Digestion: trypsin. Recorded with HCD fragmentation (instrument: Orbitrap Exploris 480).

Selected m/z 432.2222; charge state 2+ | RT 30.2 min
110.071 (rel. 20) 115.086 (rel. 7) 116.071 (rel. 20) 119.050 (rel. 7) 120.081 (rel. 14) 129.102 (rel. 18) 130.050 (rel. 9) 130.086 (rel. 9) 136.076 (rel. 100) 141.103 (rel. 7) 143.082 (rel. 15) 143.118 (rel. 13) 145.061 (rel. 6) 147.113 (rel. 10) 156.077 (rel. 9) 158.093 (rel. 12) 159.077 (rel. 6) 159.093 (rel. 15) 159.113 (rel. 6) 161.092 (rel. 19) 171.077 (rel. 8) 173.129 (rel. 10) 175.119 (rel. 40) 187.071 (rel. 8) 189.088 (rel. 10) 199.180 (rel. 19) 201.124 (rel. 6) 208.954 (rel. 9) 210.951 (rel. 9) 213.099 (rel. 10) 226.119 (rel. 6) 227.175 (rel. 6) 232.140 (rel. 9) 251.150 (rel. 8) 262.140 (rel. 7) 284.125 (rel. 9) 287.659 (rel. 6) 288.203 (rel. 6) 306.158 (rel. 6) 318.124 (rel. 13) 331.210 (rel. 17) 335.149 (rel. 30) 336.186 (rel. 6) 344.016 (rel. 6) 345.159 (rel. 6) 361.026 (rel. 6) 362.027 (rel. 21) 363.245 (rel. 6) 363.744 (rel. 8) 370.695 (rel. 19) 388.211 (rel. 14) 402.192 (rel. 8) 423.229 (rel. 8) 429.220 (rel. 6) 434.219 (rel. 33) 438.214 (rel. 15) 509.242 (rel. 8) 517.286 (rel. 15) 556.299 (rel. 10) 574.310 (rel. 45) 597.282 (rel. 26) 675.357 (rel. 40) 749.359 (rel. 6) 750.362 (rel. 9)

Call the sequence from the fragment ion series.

The precursor, m/z 432.2222 with charge state 2+, has neutral mass 862.430 Da.

y series, read from the C-terminus, beginning at water plus a proton (19.018):
y1 175.119: +156.101 = R
y2 232.140: +57.021 = G
y3 331.210: +99.070 = V
y4 517.286: +186.076 = W
y5 574.310: +57.024 = G
y6 675.357: +101.047 = T
MH+ exceeds the last y ion by 188.08, corresponding to possibly G + M, or S + T

That gives [188.08]TGWVGR; these steps do not settle the rest.

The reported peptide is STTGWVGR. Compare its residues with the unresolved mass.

188.08 Da is ST, whose residues add up to 188.080.
Calculated mass 862.430 Da; observed 862.430 Da.

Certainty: almost certain, 99%
Fragment matches: [(175.12, "y1"), (232.14, "y2"), (331.21, "y3"), (517.29, "y4"), (574.31, "y5"), (287.66, "y5(2+)"), (675.36, "y6"), (189.09, "b2"), (158.09, "y1-NH3"), (171.08, "b2-H2O"), (161.09, "a2"), (262.14, "a3"), (345.16, "int(TGW)"), (159.09, "Imm-W")]